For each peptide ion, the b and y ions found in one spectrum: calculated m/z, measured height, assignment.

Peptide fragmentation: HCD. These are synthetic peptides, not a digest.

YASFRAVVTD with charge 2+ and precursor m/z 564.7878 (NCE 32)
134.045(19.3)[y1] 235.092(92.1)[y2] 313.158(0.8)[b5^2+] 322.140(3.4)[b3] 334.161(5.1)[y3]
348.677(3.8)[b6^2+] 398.211(7.1)[b7^2+] 404.222(0.2)[y7^2+] 433.229(0.3)[y4] 447.738(1.2)[y8^2+]
447.745(1.2)[b8^2+] 498.269(2.0)[b9^2+] 625.309(4.7)[b5] 660.367(9.9)[y6] 696.346(8.9)[b6]
795.415(37.5)[b7] 807.436(6.3)[y7] 894.468(100.0)[y8] 894.483(100.0)[b8] 965.505(15.0)[y9]
995.531(3.3)[b9]

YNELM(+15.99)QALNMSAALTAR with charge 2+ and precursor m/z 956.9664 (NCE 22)
175.119(41.1)[y1] 347.204(72.9)[y3] 460.288(22.9)[y4] 520.240(46.9)[b4] 531.325(25.2)[y5]
689.394(15.4)[y7] 818.413(50.4)[y15^2+] 820.435(24.8)[y8] 934.477(100.0)[y9] 979.455(20.7)[b8]
1047.562(83.8)[y10] 1118.599(63.1)[y11] 1246.657(52.7)[y12] 1393.693(31.8)[y13]

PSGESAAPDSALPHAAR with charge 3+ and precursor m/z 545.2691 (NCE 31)
175.119(6.0)[y1] 185.092(13.1)[b2] 227.630(3.6)[y4^2+] 242.114(3.9)[b3] 246.156(2.5)[y2]
276.156(31.5)[y5^2+] 317.193(5.6)[y3] 332.698(3.4)[y6^2+] 371.156(18.8)[b4] 411.733(6.0)[y8^2+]
454.252(6.4)[y4] 458.188(3.9)[b5] 517.773(27.9)[y10^2+] 529.225(6.9)[b6] 551.305(100.0)[y5]
553.291(12.2)[y11^2+] 588.810(2.1)[y12^2+] 600.262(24.7)[b7] 632.326(5.3)[y13^2+] 659.307(2.0)[b14^2+]
664.389(8.9)[y6] 725.358(4.1)[y15^2+] 735.426(5.0)[y7] 768.874(5.1)[y16^2+] 812.342(5.6)[b9]
822.458(9.5)[y8] 899.374(3.5)[b10] 937.485(4.9)[y9] 970.411(12.0)[b11] 1034.538(17.4)[y10]
1083.495(1.8)[b12] 1105.575(2.9)[y11]

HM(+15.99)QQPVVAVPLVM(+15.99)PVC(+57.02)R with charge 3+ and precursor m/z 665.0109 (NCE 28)
175.119(2.8)[y1] 271.113(1.9)[b4^2+] 319.639(10.2)[b5^2+] 369.174(35.9)[b6^2+] 418.708(44.2)[b7^2+]
454.226(31.0)[b8^2+] 494.259(55.3)[y8^2+] 503.761(2.0)[b9^2+] 531.271(15.2)[y4] 541.219(17.8)[b4]
678.306(12.0)[y5] 737.340(28.2)[b6] 777.375(11.7)[y6] 836.408(15.0)[b7] 890.459(9.0)[y7]
907.445(48.6)[b8] 987.511(100.0)[y8] 1006.514(23.6)[b9] 1086.580(3.3)[y9]

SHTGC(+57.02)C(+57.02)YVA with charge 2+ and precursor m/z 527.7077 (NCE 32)
189.123(27.1)[y2] 225.098(11.1)[b2] 272.103(8.8)[b5^2+] 326.146(7.0)[b3] 352.118(22.7)[b6^2+]
383.167(3.7)[b4] 433.650(12.9)[b7^2+] 543.198(21.6)[b5] 703.229(98.0)[b6] 866.292(100.0)[b7]
965.360(5.0)[b8]

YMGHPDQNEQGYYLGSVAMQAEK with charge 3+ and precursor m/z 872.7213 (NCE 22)
147.113(4.0)[y1] 347.193(2.9)[y3] 475.251(2.9)[y4] 489.191(3.2)[b4] 536.711(2.9)[b9^2+]
598.803(8.1)[y11^2+] 600.741(9.5)[b10^2+] 606.292(17.6)[y5] 629.251(14.3)[b11^2+] 677.329(30.5)[y6]
680.334(3.3)[y12^2+] 710.783(27.3)[b12^2+] 776.397(11.2)[y7] 792.315(45.4)[b13^2+] 848.857(36.2)[b14^2+]
863.429(28.4)[y8] 877.367(11.7)[b15^2+] 920.451(100.0)[y9] 920.883(11.1)[b16^2+] 970.418(4.2)[b17^2+]
1005.936(8.0)[b18^2+] 1033.535(38.7)[y10] 1072.415(4.9)[b9] 1196.598(20.6)[y11] 1200.474(3.5)[b10]
1257.495(8.0)[b11] 1416.683(3.2)[y13] 1420.559(5.1)[b12]

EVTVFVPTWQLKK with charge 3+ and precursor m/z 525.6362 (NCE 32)
147.113(5.1)[y1] 229.118(8.0)[b2] 275.208(2.9)[y2] 330.166(2.4)[b3] 351.719(0.8)[y5^2+]
388.292(2.8)[y3] 402.242(1.4)[y6^2+] 429.234(2.5)[b4] 450.769(100.0)[y7^2+] 500.303(14.2)[y8^2+]
516.350(3.7)[y4] 573.837(13.9)[y9^2+] 576.303(1.2)[b5] 623.371(4.1)[y10^2+] 673.895(3.9)[y11^2+]
702.430(10.7)[y5] 772.424(2.3)[b7] 803.477(10.2)[y6] 873.472(0.3)[b8] 900.530(99.4)[y7]
999.599(7.6)[y8] 1146.667(10.3)[y9]

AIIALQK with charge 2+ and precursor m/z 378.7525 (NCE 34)
147.113(15.3)[y1] 185.128(100.0)[b2] 275.171(41.2)[y2] 286.692(0.3)[y5^2+] 298.213(27.1)[b3]
369.250(1.3)[b4] 388.255(42.7)[y3] 459.293(66.2)[y4] 572.377(60.1)[y5] 685.461(2.0)[y6]

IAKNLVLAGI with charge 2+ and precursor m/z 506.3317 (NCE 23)
132.102(32.6)[y1] 185.128(24.3)[b2] 189.123(100.0)[y2] 260.160(53.5)[y3] 313.223(2.9)[b3]
320.213(3.5)[b6^2+] 373.245(39.6)[y4] 376.755(11.8)[b7^2+] 412.274(17.1)[b8^2+] 427.266(4.6)[b4]
440.784(17.3)[b9^2+] 449.790(0.6)[y9^2+] 472.313(11.6)[y5] 540.350(17.8)[b5] 585.397(1.2)[y6]
639.419(63.4)[b6] 699.440(1.2)[y7] 752.503(65.9)[b7] 823.540(73.8)[b8] 827.535(28.7)[y8]
880.561(39.6)[b9] 898.572(18.8)[y9]

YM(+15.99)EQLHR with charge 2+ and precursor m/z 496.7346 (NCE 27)
175.119(26.3)[y1] 311.106(29.3)[b2] 312.178(25.9)[y2] 341.685(4.1)[y5^2+] 415.203(36.2)[y6^2+]
425.262(19.3)[y3] 440.149(7.6)[b3] 553.320(22.4)[y4] 568.207(6.3)[b4] 681.291(4.3)[b5]
682.363(100.0)[y5] 818.350(7.1)[b6] 829.398(15.7)[y6]